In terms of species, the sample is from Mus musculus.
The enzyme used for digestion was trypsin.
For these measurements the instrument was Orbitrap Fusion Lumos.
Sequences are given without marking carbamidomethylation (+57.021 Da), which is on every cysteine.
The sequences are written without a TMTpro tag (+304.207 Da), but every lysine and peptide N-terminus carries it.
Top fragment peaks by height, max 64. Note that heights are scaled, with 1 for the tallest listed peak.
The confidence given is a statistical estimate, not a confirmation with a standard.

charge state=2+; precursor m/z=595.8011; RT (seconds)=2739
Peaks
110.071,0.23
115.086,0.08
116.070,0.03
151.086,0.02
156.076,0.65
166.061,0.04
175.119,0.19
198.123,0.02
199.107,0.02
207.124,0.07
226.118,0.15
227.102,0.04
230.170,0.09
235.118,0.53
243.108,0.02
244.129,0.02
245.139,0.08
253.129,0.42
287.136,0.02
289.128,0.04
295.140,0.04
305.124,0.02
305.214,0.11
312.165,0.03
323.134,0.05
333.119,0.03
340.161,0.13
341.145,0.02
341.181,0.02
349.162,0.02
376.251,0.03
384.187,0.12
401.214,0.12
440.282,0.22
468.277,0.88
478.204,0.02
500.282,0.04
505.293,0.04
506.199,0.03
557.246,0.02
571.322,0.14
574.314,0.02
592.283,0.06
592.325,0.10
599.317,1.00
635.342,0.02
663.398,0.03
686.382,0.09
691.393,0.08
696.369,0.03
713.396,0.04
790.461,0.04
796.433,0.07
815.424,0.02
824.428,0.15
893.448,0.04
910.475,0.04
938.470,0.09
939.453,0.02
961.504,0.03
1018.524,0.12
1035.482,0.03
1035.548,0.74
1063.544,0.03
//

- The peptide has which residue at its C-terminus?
  Histidine, i.e. H.

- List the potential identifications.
  YMPQNPH
How sure: 98%

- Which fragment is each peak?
  y1+ 156.076 | y2+ 253.129 | y5+ 592.283 | b1+ 468.277 | b2+ 599.317 | b3+ 696.369 | b4+ 824.428 | b5+ 938.470 | y2-H2O+ 235.118 | y3-H2O+ 349.162 | y4-NH3+ 478.204 | a1+ 440.282 | a2+ 571.322 | a4+ 796.433 | a5+ 910.475 | int(PQ-CO) 198.123 | int(PQ) 226.118 | int(QN) 243.108 | int(PQN) 340.161 | imm. H 110.071 | cleaved tag 305.214